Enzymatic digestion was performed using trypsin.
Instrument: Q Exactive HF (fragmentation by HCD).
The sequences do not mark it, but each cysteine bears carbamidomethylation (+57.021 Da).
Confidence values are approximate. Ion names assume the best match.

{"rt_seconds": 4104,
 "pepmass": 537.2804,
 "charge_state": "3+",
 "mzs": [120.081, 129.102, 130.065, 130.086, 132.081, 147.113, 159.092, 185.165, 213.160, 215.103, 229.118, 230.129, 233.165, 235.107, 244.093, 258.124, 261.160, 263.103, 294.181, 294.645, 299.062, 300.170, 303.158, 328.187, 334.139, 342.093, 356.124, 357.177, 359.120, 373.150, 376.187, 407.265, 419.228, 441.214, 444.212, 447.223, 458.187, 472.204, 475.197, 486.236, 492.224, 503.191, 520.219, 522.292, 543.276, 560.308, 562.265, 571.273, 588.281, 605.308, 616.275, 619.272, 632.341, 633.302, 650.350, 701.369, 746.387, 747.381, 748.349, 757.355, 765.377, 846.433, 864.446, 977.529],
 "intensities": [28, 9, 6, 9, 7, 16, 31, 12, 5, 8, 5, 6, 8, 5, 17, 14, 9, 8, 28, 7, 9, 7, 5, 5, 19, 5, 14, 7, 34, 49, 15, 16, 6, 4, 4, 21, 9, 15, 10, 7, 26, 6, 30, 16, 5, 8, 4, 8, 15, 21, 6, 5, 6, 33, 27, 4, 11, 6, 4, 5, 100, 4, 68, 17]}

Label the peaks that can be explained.
m/z 147.11: y1
m/z 294.18: y2
m/z 407.27: y3
m/z 522.29: y4
m/z 650.35: y5
m/z 765.38: y6
m/z 864.45: y7
m/z 977.53: y8
m/z 258.12: b2
m/z 373.15: b3
m/z 520.22: b4
m/z 633.30: b5
m/z 746.39: b6
m/z 129.10: y1-H2O
m/z 130.09: y1-NH3
m/z 632.34: y5-H2O
m/z 748.35: y6-NH3
m/z 846.43: y7-H2O
m/z 230.13: a2
m/z 492.22: a4
m/z 605.31: a5
m/z 185.17: internal LV-CO
m/z 213.16: internal LV
m/z 215.10: internal VD
m/z 229.12: internal DL
m/z 233.17: internal FI-CO
m/z 235.11: internal DF-CO
m/z 244.09: internal DQ
m/z 261.16: internal FI
m/z 263.10: internal DF
m/z 328.19: internal LVD
m/z 334.14: internal ADF
m/z 357.18: internal QDL
m/z 359.12: internal DQD
m/z 376.19: internal DFI
m/z 447.22: internal ADFI
m/z 458.19: internal VDQD
m/z 472.20: internal DQDL
m/z 120.08: imm. F
m/z 159.09: imm. W

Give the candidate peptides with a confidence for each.
WADFILVDQDLFK - almost certain, 99%

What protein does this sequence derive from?
Amidohydrolase (E6A55_31655, A0AAF1D4P8), residues 518 to 530; the same sequence is also encoded elsewhere (other genes: 1).